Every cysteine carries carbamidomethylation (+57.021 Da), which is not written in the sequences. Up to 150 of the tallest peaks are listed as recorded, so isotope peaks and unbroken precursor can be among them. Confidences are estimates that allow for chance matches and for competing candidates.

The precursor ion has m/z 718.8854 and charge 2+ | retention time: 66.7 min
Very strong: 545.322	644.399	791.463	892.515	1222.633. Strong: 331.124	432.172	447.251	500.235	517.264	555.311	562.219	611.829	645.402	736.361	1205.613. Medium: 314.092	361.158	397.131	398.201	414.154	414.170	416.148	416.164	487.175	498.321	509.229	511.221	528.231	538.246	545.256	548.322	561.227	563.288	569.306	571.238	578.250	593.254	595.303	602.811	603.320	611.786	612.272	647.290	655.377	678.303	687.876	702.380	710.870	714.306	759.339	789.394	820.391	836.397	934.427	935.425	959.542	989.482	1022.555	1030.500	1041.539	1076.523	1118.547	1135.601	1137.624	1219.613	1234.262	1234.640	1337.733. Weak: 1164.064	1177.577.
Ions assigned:
545.322: y_5
644.399: y_6
791.463: y_7
892.515: y_8
1135.601: y_10
1222.633: y_11
611.829: y_11++
545.256: b_5
1219.613: b_11
1205.613: y_11-NH3
602.811: y_11-H2O++
398.201: b_4-H2O
528.231: b_5-NH3
517.264: a_5
331.124: int SNE
432.172: int SNET
645.402: y_6 M+1
Ranked matches:
1. TISNETFVVDLAK	99%
Modifications: none | Formula: C64H105N15O22 | Share of listed intensity explained: 43% | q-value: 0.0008

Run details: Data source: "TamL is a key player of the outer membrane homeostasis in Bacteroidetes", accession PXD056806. The origin of the sample is Flavobacterium johnsoniae. Conditions of this sample: medium: CYE medium. Proteolysis was carried out with trypsin. Acquisition instrument: timsTOF Pro.